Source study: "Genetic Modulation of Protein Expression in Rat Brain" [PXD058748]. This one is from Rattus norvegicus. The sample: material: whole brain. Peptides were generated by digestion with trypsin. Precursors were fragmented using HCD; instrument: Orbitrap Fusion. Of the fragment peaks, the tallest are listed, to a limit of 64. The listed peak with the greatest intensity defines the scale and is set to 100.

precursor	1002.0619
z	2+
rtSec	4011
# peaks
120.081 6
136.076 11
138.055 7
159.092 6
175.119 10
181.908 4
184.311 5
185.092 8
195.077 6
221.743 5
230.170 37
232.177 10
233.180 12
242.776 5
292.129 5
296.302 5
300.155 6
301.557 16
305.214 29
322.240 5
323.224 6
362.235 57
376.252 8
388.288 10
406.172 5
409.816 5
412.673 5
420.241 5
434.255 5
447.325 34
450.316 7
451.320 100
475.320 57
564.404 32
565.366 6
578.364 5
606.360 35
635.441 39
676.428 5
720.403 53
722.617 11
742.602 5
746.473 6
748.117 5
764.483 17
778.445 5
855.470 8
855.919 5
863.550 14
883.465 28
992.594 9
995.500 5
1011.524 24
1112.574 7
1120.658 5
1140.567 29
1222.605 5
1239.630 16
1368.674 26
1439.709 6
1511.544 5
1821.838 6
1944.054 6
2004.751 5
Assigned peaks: 451.320 = y1, 564.404 = y2, 635.441 = y3, 764.483 = y4, 863.550 = y5, 992.594 = y6, 1120.658 = y7, 362.235 = b1, 475.320 = b2, 606.360 = b3, 720.403 = b4, 883.465 = b5, 1011.524 = b6, 1140.567 = b7, 1239.630 = b8, 1368.674 = b9, 1439.709 = b10, 746.473 = y4-H2O, 1222.605 = b8-NH3, 447.325 = a2, 578.364 = a3, 855.470 = a5, 1112.574 = a7, 292.129 = internal-YQ, 300.155 = internal-VEA, 406.172 = internal-NYQ, 136.076 = immonium Y, 305.214 = whole tag
Sequence: [TMTpro]-GIMNYQEVEALK[TMTpro] (very strong)
Modified residues: a TMTpro tag on the N-terminus and a TMTpro tag on K12 | Error: +1.9 ppm | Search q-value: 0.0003 | Observed mass: 2002.109 Da